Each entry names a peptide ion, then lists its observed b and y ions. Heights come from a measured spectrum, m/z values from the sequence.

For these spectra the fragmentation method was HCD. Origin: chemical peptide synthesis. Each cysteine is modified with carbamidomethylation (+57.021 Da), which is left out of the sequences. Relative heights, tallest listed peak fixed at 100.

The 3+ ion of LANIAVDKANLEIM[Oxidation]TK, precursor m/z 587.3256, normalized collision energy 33
147.113[12] <y1>|185.128[56] <b2>
248.160[19] <y2>|299.171[100] <b3>
395.196[19] <y3>|412.255[7] <b4>
483.293[2] <b5>|508.280[20] <y4>
532.294[20] <y9++>|589.808[29] <y10++>
637.323[19] <y5>|639.342[32] <y11++>
674.861[100] <y12++>|731.403[20] <y13++>
750.407[11] <y6>|788.424[25] <y14++>
823.943[15] <y15++>|864.450[20] <y7>
896.520[2] <b9>|935.487[28] <y8>
1063.582[7] <y9>|1178.609[14] <y10>
1277.677[5] <y11>|1348.714[6] <y12>

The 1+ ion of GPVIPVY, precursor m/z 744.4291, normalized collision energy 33
155.081[25] <b2>|182.081[5] <y1>
254.150[100] <b3>|281.150[12] <y2>
367.234[12] <b4>|378.202[92] <y3>
464.287[4] <b5>|491.286[8] <y4>
563.355[4] <b6>

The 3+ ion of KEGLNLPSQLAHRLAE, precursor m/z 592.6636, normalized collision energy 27
148.060[100] <y1>|219.098[18] <y2>
258.145[18] <b2>|420.235[18] <b8++>
488.283[18] <y4>|540.806[18] <b10++>
542.293[18] <b5>|561.307[73] <y10++>
617.849[9] <y11++>|625.342[55] <y5>
644.854[18] <b12++>|655.377[82] <b6>
674.870[18] <y12++>|696.379[91] <y6>
722.905[18] <b13++>|759.923[91] <y14++>
809.463[55] <y7>|824.444[82] <y15++>
937.521[9] <y8>|967.521[36] <b9>
1121.606[27] <y10>

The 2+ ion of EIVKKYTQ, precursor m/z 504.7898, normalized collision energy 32
147.076[78] <y1>|243.134[45] <b2>
248.124[41] <y2>|383.727[31] <y6++>
411.187[10] <y3>|440.269[18] <y7++>
539.282[49] <y4>|667.377[83] <y5>
766.446[100] <y6>|862.503[15] <b7>

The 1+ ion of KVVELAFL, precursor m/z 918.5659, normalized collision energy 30
228.171[7] <b2>|279.170[13] <y2>
327.239[21] <b3>|456.282[29] <b4>
569.366[57] <b5>|640.403[100] <b6>
691.403[3] <y6>|787.471[66] <b7>

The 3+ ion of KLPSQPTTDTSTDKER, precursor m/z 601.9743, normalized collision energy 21
242.186[14] <b2>|418.709[7] <y7++>
535.280[1] <b10++>|625.797[6] <y11++>
733.342[3] <y13++>|735.363[1] <y6>
781.868[100] <y14++>|815.402[2] <b15++>
838.410[16] <y15++>|968.505[2] <b9>

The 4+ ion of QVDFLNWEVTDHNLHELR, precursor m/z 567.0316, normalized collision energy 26
175.119[8] <y1>|228.134[9] <b2>
288.203[4] <y2>|378.860[2] <y9+++>
411.883[7] <y10+++>|459.749[27] <y7++>
490.230[8] <b4>|516.923[9] <y12+++>
517.262[24] <y8++>|554.305[14] <y4>
554.938[15] <y13+++>|567.786[68] <y9++>
592.632[18] <y14+++>|603.314[8] <b5>
617.320[100] <y10++>|667.389[8] <y5>
679.997[3] <y16+++>|681.842[71] <y11++>
717.357[12] <b6>|774.881[43] <y12++>
781.432[11] <y6>|831.903[36] <y13++>
888.445[11] <y14++>|903.436[3] <b7>
918.490[4] <y7>

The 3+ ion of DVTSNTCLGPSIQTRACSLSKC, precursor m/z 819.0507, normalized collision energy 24
179.048[8] <y1>|215.103[25] <b2>
316.150[17] <b3>|605.787[8] <y10++>
754.371[42] <y13++>|782.882[100] <y14++>
839.424[42] <y15++>|919.440[42] <y16++>
969.963[42] <y17++>|1026.985[42] <y18++>
1070.501[50] <y19++>|1121.025[42] <y20++>